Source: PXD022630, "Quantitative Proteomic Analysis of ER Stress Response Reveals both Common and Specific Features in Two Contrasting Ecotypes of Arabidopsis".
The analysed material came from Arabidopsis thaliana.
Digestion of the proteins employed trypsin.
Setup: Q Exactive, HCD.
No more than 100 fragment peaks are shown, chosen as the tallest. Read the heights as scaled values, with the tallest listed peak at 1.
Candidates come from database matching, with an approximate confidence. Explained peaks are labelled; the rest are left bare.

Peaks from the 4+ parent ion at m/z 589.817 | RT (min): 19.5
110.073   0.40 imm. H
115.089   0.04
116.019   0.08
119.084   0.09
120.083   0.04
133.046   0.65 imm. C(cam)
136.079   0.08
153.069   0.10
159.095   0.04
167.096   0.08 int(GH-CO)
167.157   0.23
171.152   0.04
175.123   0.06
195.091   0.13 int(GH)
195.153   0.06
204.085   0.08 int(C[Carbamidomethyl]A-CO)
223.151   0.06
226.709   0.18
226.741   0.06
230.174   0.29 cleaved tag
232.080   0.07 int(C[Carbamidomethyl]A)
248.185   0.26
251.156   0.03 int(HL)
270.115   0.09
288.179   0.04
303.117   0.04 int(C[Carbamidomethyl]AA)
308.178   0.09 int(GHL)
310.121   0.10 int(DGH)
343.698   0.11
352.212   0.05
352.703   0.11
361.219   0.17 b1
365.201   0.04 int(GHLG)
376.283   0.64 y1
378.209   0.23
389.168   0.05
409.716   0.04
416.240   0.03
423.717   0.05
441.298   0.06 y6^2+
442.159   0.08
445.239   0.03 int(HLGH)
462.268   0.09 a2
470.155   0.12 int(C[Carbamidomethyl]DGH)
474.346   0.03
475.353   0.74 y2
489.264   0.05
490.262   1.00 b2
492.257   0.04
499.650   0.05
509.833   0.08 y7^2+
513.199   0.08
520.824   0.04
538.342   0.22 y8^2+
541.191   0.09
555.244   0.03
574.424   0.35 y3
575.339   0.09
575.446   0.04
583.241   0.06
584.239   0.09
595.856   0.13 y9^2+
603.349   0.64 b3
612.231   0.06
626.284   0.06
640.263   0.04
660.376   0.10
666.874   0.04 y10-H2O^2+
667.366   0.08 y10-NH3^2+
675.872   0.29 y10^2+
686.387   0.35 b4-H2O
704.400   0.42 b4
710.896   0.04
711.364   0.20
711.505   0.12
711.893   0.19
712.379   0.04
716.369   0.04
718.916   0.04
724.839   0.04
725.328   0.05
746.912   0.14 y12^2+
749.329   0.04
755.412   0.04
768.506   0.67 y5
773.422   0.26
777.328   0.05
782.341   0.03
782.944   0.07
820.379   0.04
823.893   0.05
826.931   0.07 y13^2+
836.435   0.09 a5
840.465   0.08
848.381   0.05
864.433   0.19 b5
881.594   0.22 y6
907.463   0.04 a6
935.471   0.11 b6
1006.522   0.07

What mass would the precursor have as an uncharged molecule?
(m/z − 1.00728) × 4 = 2355.239 Da.

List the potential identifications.
[TMT6plex]-MEITC[Carbamidomethyl]AAC[Carbamidomethyl]DGHLGHVVK[TMT6plex]
Confidence: 0.99

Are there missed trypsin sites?
Zero.

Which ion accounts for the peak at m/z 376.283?
The ion y1 accounts for m/z 376.283: the last residue (K), charge 1+.

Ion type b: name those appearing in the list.
b1, b2, b3, b4, b5 and b6.